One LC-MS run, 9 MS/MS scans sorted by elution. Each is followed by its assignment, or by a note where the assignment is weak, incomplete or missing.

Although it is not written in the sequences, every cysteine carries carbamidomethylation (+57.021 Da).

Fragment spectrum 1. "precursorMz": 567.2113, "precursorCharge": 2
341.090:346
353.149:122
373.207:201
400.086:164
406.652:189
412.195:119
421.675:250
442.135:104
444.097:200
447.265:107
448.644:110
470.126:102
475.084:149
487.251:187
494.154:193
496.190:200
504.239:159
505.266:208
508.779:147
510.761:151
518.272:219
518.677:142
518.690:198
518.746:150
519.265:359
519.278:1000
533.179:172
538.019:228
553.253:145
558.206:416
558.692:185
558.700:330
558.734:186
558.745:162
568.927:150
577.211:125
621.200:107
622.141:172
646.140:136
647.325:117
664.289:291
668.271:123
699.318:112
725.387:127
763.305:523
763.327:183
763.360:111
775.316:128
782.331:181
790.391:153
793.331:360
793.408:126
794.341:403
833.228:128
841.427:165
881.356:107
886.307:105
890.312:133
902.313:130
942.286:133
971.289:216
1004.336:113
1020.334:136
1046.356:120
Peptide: Y[Phospho]PEGSSEER (0.90)
Interpreted peaks: 341.09 -> b2+ | 442.14 -> a3+ | 470.13 -> b3+ | 558.21 -> precursor-H2O++ | 558.70 -> precursor-NH3++ | 664.29 -> y6+ | 775.32 -> y7-H2O+ | 793.33 -> y7+

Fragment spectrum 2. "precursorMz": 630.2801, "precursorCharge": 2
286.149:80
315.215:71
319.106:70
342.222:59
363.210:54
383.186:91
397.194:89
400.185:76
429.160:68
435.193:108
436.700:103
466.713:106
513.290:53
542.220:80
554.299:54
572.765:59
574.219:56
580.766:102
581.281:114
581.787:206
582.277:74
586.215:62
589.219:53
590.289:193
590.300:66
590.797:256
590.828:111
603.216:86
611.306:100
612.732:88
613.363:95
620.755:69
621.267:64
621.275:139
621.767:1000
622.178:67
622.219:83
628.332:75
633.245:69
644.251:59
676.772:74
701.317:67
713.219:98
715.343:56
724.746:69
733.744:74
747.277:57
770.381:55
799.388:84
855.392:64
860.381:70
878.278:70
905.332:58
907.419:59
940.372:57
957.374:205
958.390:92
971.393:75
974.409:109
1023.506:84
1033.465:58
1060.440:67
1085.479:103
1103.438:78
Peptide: RENLNSY[Phospho]QR (0.98)
Interpreted peaks: 286.15 -> b2+ | 400.19 -> b3+ | 581.28 -> precursor-H3PO4++ | 621.28 -> precursor-H2O++ | 621.77 -> precursor-NH3++ | 633.25 -> y4+ | 747.28 -> y5+ | 860.38 -> y6+ | 940.37 -> b7-NH3+ | 957.37 -> b7+ | 974.41 -> y7+ | 1103.44 -> y8+

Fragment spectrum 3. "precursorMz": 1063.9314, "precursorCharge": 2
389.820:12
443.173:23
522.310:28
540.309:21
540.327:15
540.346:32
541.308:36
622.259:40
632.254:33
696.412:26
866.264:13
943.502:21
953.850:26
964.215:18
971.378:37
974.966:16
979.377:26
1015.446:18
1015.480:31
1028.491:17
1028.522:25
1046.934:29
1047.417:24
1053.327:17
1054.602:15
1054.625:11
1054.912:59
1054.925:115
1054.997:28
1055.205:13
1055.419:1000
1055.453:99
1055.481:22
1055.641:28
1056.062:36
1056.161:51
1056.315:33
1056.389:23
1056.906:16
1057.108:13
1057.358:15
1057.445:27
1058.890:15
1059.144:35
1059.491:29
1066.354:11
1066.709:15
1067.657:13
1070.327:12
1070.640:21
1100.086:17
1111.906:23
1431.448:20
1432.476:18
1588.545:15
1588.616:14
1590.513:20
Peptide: QGSEHTY[Phospho]ESCGDGVPAPQK (0.80)
Interpreted peaks: 540.31 -> y5+ | 622.26 -> b6-H2O+ | 696.41 -> y7+ | 866.26 -> b7-NH3+ | 971.38 -> y17++ | 1028.49 -> y10+ | 1054.93 -> precursor-H2O++ | 1055.42 -> precursor-NH3++ | 1431.45 -> b12+ | 1588.62 -> y14+

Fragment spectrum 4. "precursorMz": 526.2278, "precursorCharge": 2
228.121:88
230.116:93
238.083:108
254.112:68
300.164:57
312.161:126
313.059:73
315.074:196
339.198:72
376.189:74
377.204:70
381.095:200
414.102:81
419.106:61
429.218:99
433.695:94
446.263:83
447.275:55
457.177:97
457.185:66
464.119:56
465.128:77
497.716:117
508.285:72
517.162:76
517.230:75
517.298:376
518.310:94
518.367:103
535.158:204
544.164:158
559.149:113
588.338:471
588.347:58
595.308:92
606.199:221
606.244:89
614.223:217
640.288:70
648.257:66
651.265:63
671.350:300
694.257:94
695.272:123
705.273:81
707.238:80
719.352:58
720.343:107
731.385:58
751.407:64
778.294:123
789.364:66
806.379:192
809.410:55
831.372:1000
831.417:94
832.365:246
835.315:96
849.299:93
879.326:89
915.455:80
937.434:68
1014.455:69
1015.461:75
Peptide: GYY[Phospho]AAVEAK (0.98)
Interpreted peaks: 446.26 -> y4+ | 464.12 -> b3+ | 497.72 -> y8++ | 517.23 -> precursor-H2O++ | 517.30 -> y5+ | 535.16 -> b4+ | 588.34 -> y6+ | 606.20 -> b5+ | 705.27 -> b6+ | 831.37 -> y7+

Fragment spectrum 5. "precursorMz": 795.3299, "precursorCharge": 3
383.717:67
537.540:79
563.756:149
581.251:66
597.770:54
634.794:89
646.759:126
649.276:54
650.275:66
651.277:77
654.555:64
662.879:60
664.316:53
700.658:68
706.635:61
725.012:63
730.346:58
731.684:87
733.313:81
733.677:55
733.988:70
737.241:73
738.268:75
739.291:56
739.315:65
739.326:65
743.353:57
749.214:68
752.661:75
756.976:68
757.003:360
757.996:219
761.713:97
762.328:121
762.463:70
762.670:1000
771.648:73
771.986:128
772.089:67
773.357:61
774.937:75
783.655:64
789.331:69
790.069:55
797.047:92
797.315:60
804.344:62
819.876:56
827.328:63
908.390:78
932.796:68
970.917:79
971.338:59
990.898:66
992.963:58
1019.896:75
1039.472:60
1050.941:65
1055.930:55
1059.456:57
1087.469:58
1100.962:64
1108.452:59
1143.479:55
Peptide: APDSTLRS[Phospho]PSS[Phospho]PIHEEDEEK (0.50); or APDSTLRSPS[Phospho]S[Phospho]PIHEEDEEK (0.15); or APDS[Phospho]TLRSPSS[Phospho]PIHEEDEEK (0.15); or APDST[Phospho]LRSPSS[Phospho]PIHEEDEEK (0.10)
Interpreted peaks (best match): 581.25 -> b11-H3PO4++ | 597.77 -> y10-H3PO4++ | 646.76 -> y10++ | 649.28 -> y5+ | 762.67 -> precursor-H3PO4+++ | 789.33 -> precursor-H2O+++ | 908.39 -> b8+ | 1050.94 -> y17++ | 1059.46 -> y18-H3PO4++ | 1108.45 -> y18++

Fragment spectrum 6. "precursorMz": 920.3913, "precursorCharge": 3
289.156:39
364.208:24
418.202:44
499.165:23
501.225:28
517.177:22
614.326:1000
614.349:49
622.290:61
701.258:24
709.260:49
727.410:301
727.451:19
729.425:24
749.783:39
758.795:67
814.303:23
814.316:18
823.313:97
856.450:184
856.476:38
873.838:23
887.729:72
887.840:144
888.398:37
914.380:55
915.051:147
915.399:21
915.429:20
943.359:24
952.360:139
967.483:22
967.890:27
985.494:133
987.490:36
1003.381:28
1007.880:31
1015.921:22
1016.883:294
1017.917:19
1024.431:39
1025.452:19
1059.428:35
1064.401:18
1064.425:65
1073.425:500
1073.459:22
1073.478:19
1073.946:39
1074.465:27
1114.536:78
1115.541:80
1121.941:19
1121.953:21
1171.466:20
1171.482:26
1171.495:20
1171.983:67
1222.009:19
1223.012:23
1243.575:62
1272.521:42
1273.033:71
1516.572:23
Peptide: SQTTTERDS[Phospho]DTDVEEEELPVENR (0.50); or SQTTTERDSDT[Phospho]DVEEEELPVENR (0.25); or SQTTT[Phospho]ERDSDTDVEEEELPVENR (0.15); or SQTT[Phospho]TERDSDTDVEEEELPVENR (0.05)
Interpreted peaks (best match): 289.16 -> y2+ | 364.21 -> y6++ | 418.20 -> y3+ | 501.23 -> b5-H2O+ | 517.18 -> int(EEEE) | 614.33 -> y5+ | 622.29 -> y10++ | 709.26 -> b12++ | 727.41 -> y6+ | 749.78 -> b13-H2O++ | 758.80 -> b13++ | 814.32 -> b14-H2O++ | 823.31 -> b14++ | 856.45 -> y7+ | 887.73 -> precursor-H3PO4+++ | 887.84 -> b15++ | 914.38 -> precursor-H2O+++ | 943.36 -> b16-H2O++ | 952.36 -> b16++ | 967.48 -> y8-H2O+ | 967.89 -> b17-H3PO4++ | 985.49 -> y8+ | 1007.88 -> b17-H2O++ | 1016.88 -> b17++ | 1024.43 -> b18-H3PO4++ | 1064.43 -> b18-H2O++ | 1073.43 -> b18++ | 1114.54 -> y9+ | 1115.54 -> y9+ isotope | 1121.95 -> b19++ | 1171.48 -> b20++ | 1171.98 -> b20++ isotope | 1222.01 -> y20++ | 1243.58 -> y10+ | 1272.52 -> y21++ | 1516.57 -> b13+

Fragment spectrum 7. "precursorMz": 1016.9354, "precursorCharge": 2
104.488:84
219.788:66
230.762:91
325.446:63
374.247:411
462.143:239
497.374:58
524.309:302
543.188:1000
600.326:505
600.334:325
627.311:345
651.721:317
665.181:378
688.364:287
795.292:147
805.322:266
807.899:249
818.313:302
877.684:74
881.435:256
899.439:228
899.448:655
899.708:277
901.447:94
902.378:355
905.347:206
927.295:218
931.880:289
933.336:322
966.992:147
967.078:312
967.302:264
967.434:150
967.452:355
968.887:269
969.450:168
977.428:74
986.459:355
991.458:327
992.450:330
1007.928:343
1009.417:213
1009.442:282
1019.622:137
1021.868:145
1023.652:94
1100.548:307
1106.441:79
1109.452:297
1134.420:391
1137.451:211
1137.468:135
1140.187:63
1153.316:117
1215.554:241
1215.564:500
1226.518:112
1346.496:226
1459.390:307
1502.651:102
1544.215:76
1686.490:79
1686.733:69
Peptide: AVEY[Phospho]FQDNSPDSPELNK (0.90)
Interpreted peaks: 543.19 -> b4+ | 600.33 -> y5+ | 818.31 -> b6+ | 881.44 -> y8-H2O+ | 899.45 -> y8+ | 905.35 -> a7+ | 931.88 -> y15++ | 933.34 -> b7+ | 969.45 -> y9-NH3+ | 1007.93 -> precursor-H2O++ | 1134.42 -> b9+ | 1215.55 -> y11+ | 1346.50 -> b11+

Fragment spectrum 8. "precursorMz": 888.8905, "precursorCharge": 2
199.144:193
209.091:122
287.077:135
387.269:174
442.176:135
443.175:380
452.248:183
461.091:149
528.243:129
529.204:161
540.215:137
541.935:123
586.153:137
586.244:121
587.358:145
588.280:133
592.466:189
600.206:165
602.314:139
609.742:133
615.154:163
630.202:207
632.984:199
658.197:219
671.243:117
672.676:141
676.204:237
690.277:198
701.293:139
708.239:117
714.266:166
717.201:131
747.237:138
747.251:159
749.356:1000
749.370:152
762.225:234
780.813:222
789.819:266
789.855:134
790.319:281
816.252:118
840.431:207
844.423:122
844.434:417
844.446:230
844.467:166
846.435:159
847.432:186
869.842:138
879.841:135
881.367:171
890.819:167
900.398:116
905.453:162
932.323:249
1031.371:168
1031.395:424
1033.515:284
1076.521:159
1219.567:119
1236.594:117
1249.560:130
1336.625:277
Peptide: VVY[Phospho]SGDTMPCEALVR (0.95)
Interpreted peaks: 199.14 -> b2+ | 387.27 -> y3+ | 442.18 -> b3+ | 529.20 -> b4+ | 587.36 -> y5+ | 780.81 -> y13-H2O++ | 789.82 -> y13++ | 790.32 -> y13++ isotope | 844.43 -> y7+ | 1076.52 -> y9+

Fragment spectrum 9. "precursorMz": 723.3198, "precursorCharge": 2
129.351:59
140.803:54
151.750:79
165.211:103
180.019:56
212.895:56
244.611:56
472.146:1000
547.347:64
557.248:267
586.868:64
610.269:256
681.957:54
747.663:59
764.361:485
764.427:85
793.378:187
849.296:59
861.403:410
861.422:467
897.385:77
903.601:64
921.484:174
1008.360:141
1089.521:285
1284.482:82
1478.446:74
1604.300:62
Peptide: LY[Phospho]DLPDEPFTR (0.90)
Interpreted peaks: 472.15 -> b3+ | 764.36 -> y6+ | 861.40 -> y7+ | 1089.52 -> y9+

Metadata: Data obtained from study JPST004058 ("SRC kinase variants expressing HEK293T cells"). The sample analysed here came from Homo sapiens. Sample conditions: strain: HEK293T; material: cell lysate; extract: TiO2 phosphopeptide enrichment. Digestion was done with trypsin.